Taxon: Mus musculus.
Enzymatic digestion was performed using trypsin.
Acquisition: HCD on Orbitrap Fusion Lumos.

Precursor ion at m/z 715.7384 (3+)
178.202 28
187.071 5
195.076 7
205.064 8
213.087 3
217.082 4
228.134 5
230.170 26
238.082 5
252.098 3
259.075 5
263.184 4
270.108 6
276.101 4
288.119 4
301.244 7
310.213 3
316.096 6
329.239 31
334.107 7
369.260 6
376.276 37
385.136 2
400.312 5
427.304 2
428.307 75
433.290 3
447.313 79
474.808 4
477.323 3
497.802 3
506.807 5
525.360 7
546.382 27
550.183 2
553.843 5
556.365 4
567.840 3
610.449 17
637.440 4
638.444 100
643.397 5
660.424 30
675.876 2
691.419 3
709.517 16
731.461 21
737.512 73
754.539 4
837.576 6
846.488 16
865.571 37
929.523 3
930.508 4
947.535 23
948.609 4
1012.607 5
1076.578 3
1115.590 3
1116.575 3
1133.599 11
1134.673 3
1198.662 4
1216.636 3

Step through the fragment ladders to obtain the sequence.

A precursor at m/z 715.7384 with charge 3+ means a neutral mass of 2144.193 Da.

y series (read from the C-terminus; start 19.018, water plus a proton):
y1 376.276: +357.258 = K(+229.16)
y2 447.313: +71.037 = A
y3 546.382: +99.069 = V
y4 660.424: +114.042 = N
y5 731.461: +71.037 = A
y6 846.488: +115.027 = D
y7 947.535: +101.047 = T
y8 1076.578: +129.043 = E
y9 1133.599: +57.021 = G
From the last y ion to the whole peptide (MH+): 1011.60 = an unassigned stretch

From the N-terminus, the b series, with one proton (1.007) as its origin:
b1 329.239: +328.232 = V with the terminal +229.16
b2 428.307: +99.068 = V
b3 525.360: +97.053 = P
b4 638.444: +113.084 = L/I
b5 737.512: +99.068 = V
b6 865.571: +128.059 = Q
b7 1012.607: +147.036 = M(+15.99)
b9 1198.662: +186.055 = maybe A + D, or E + G; order not shown

Assigned peptide (tmt)-VVPLVQM(ox)GETDANVAK(tmt), theoretical mass 2144.192 Da. Telling L from I takes more than these masses.

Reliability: near certain
Assignments: 187.071: internal GE, 205.064: internal M(ox)G, 217.082: internal TD, 228.134: internal VQ, 230.170: intact tag, 270.108: internal GET-18, 276.101: internal QM(ox), 288.119: internal GET, 301.244: a1, 310.213: internal VPL, 316.096: internal M(ox)GE-18, 329.239: b1, 334.107: internal M(ox)GE, 376.276: y1, 400.312: a2, 428.307: b2, 447.313: y2, 525.360: b3, 546.382: y3, 610.449: a4, 638.444: b4, 643.397: y4-17, 660.424: y4, 709.517: a5, 731.461: y5, 737.512: b5, 837.576: a6, 846.488: y6, 865.571: b6, 929.523: y7-18, 930.508: y7-17, 947.535: y7, 948.609: b7-64, 1012.607: b7, 1076.578: y8, 1115.590: y9-18, 1116.575: y9-17, 1133.599: y9, 1134.673: b9-64, 1198.662: b9, 1216.636: y10-64